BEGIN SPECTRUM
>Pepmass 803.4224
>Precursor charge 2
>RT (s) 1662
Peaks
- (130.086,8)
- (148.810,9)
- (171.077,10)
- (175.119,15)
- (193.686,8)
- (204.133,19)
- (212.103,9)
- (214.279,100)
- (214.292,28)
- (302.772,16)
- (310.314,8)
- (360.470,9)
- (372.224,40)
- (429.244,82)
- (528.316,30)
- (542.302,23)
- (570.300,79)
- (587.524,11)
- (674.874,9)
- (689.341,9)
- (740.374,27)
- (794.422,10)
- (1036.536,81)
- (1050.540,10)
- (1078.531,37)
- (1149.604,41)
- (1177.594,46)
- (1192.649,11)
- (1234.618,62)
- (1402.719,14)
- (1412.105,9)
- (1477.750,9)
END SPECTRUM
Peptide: AGERGVP(+15.99)GPP(+15.99)GAVGPAGK (0.70)
Observed mass: 1604.830 Da
Peak identities:
130.086	y1-NH3+
171.077	internal P(+15.99)G
204.133	y2+
372.224	y4+
429.244	y5+
528.316	y6+
542.302	a6+
570.300	b6+
674.874	y15++
740.374	b8+
794.422	p-H2O++
1036.536	y12+
1050.540	a12+
1078.531	b12+
1149.604	a13+
1177.594	b13+
1192.649	y14+
1234.618	b14+
1402.719	b16+
1477.750	y16+

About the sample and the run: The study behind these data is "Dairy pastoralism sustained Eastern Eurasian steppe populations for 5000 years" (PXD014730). Organism(s): Homo sapiens. Sample details: material: dental calculus; extract: demineralized, SP3 protein extraction. The peptides come from proteins digested with trypsin. Spectrometer: Q Exactive.